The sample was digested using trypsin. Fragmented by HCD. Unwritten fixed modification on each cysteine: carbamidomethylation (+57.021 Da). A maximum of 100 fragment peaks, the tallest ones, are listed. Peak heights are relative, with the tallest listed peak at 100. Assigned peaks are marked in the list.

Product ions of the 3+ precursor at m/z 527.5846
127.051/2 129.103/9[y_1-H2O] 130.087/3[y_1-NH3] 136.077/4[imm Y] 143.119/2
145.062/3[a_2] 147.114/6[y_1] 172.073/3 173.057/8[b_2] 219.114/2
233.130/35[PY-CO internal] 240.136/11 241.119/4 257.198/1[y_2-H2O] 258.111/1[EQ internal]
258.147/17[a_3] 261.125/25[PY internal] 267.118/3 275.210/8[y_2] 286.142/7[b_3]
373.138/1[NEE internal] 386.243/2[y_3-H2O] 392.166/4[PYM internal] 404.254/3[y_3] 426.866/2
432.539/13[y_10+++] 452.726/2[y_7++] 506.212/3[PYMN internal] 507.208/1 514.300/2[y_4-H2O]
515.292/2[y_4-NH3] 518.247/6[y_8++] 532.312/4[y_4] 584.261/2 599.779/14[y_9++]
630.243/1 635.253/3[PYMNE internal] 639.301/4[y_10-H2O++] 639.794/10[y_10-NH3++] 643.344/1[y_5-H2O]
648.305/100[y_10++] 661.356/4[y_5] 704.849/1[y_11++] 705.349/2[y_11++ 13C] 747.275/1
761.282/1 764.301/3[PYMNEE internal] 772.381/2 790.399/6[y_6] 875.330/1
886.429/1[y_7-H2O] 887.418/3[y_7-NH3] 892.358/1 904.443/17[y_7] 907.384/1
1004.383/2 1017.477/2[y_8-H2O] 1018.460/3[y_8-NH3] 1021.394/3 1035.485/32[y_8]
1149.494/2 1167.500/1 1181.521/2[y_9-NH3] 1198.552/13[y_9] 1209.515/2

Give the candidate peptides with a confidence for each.
1. N[+0.9840]GIPYMNEEQEKK, 99%